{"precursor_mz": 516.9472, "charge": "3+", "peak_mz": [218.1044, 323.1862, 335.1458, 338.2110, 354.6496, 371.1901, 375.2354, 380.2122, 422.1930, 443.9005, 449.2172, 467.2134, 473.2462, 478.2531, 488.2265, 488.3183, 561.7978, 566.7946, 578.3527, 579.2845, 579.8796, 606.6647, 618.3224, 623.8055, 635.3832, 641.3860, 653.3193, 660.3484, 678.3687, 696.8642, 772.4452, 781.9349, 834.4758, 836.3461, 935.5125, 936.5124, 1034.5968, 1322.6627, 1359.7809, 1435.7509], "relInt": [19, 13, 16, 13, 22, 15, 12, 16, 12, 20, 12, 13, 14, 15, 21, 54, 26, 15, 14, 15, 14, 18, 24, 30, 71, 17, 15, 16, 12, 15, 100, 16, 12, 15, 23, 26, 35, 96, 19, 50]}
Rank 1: LLSNWYHFLVTR (0.99)
Modified residues: none
Mass error: -3.3 ppm
Intensity explained: 49%
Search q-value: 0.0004
Source protein: Nuclear pore complex protein Nup85 (Nup85, Q8R480)
Location: 300-311
Observed mass: 1547.820 Da
Termini: one end was not made by the enzyme
Stretches of unproven order: N4-W5, V10-R12
Annotated peaks: y3 (375.24), b7-17^2 (449.22), y4 (488.32), y9^2 (618.32), y5 (635.38), y10-17^2 (653.32), y6 (772.45), y7 (935.51), y7 iso1 (936.51), y10 (1322.66), y11 (1435.75)

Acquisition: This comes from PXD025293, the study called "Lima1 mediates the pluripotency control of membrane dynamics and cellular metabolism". Sample organism: Mus musculus. Protein cleavage by trypsin. MS instrument: timsTOF Pro. Processing: isotope clusters collapsed and converted to charge 1; other peaks left as measured.